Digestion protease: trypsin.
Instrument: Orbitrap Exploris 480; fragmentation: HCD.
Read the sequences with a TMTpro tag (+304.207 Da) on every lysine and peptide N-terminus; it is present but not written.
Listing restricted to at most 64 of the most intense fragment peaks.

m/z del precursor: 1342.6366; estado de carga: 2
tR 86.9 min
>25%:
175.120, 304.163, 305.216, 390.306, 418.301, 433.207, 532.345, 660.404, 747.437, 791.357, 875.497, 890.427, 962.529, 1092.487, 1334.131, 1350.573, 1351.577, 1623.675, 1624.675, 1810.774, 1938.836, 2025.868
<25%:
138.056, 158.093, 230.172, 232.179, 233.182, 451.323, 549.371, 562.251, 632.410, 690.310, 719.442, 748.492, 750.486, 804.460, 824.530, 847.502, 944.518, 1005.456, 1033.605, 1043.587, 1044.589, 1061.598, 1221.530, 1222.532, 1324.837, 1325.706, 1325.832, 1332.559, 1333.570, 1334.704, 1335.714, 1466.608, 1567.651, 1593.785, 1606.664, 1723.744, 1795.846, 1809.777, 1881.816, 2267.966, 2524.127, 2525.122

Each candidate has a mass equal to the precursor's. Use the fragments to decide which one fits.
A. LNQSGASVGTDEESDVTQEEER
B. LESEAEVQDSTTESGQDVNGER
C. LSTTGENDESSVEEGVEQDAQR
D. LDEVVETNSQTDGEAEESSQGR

The answer is A, LNQSGASVGTDEESDVTQEEER. Matching b and y ions: 22 for A, 4 for B, 2 for C and 2 for D.

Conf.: near certain
Labelled peaks: 175.120 -> y1, 304.163 -> y2, 433.207 -> y3, 562.251 -> y4, 690.310 -> y5, 791.357 -> y6, 890.427 -> y7, 1005.456 -> y8, 1092.487 -> y9, 1221.530 -> y10, 1350.573 -> y11, 1623.675 -> y14, 1809.777 -> y16, 418.301 -> b1, 532.345 -> b2, 660.404 -> b3, 747.437 -> b4, 804.460 -> b5, 875.497 -> b6, 962.529 -> b7, 1061.598 -> b8, 1334.704 -> b11, 158.093 -> y1-NH3, 1332.559 -> y11-H2O, 944.518 -> b7-H2O, 1043.587 -> b8-H2O, 390.306 -> a1, 632.410 -> a3, 719.442 -> a4, 847.502 -> a6, 1033.605 -> a8, 1334.131 -> p-NH3++, 305.216 -> tag ion, 1222.532 -> y10 isotope, 1333.570 -> y11-H2O isotope, 1335.714 -> b11 isotope, 1351.577 -> y11 isotope, 1624.675 -> y14 isotope